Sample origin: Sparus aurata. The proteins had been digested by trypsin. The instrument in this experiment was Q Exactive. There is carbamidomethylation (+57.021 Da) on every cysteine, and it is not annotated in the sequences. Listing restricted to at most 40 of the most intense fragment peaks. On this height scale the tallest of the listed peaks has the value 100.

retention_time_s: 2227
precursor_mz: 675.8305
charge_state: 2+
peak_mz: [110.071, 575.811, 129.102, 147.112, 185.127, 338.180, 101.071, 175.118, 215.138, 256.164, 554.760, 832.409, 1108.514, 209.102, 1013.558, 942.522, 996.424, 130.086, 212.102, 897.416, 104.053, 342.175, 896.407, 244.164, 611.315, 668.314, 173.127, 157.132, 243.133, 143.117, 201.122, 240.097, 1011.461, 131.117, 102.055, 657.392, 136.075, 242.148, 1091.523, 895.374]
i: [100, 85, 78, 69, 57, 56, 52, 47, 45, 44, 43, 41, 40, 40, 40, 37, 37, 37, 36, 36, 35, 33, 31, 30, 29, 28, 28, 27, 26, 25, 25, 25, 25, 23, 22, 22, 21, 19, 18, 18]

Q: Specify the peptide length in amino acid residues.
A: Peptide length = 11 residues.

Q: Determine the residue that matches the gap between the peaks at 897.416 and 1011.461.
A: Between the peaks lies a gap of 114.045, matching asparagine (N), for which the residue mass is 114.043.

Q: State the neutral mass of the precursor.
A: A neutral mass of 1349.646 Da follows from (m/z − 1.00728) × 2.

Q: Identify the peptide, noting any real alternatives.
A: LEPNTQAQMYR
Confidence: 99%
Next best: -

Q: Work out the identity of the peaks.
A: 338.180 = y2; 101.071 = imm Q; 175.118 = y1; 215.138 = a2; 554.760 = y9++; 1108.514 = y9; 897.416 = y7; 104.053 = imm M; 668.314 = y5; 243.133 = b2; 1011.461 = y8; 102.055 = imm E; 136.075 = imm Y

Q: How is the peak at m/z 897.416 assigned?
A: The peak at m/z 897.416 is the ion y7, which here means the last 7 residues (TQAQMYR), charge 1+.

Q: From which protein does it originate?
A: AP-2 complex subunit alpha (AP2A2, A0A671U5H1), residues 893 to 903.

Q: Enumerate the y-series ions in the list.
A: y1, y2, y5, y7, y8 and y9.